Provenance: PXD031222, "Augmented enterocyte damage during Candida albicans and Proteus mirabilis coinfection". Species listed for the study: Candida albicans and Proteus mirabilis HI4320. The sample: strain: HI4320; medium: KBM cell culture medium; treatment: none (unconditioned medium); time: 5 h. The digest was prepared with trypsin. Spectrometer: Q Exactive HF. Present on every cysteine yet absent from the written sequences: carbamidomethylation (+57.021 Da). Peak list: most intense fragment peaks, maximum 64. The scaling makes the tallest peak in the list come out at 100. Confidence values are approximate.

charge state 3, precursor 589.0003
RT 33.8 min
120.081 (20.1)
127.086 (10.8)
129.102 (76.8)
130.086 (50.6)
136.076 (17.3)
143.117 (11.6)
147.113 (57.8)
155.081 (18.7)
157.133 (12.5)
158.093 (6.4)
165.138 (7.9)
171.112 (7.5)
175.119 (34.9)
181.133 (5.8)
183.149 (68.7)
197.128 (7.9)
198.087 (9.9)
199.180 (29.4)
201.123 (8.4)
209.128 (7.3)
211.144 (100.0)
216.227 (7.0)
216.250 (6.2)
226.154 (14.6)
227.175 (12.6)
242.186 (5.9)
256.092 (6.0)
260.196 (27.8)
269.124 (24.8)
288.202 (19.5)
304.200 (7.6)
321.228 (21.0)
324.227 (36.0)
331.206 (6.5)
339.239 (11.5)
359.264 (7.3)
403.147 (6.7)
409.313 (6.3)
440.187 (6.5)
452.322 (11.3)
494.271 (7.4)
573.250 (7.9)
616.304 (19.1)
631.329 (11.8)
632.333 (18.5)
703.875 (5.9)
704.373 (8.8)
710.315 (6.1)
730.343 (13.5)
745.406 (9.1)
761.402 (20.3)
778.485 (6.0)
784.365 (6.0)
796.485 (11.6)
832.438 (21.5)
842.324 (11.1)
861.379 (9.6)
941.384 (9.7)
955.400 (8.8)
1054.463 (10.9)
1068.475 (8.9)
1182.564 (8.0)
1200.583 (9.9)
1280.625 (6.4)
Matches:
  KPLIISGSHAGSEEVIK	0.99
Chemical formula: C78H133N21O25
Theoretical neutral mass: 1763.9781 Da
Intensity explained: 38%
Backbone bonds with an ion: 10 of 16
Protein: NADH-quinone oxidoreductase (nuoG, B4EZC5)
Residues: 498-514
Taxon: Proteus mirabilis
Neutral mass: 1763.979 Da
Residues whose order the peaks leave open: K1-P2, S6-S8, G11-E14
Peak labels:
129.102,y1-H2O
130.086,y1-NH3
147.113,y1
209.128,b2-NH3
226.154,b2
242.186,y2-H2O
260.196,y2
321.228,b3-H2O
324.227,PLI internal
339.239,b3
359.264,y3
403.147,GSEE internal
452.322,b4
761.402,y7
778.485,b8-H2O
796.485,b8
832.438,y8
1182.564,y12-H2O
1200.583,y12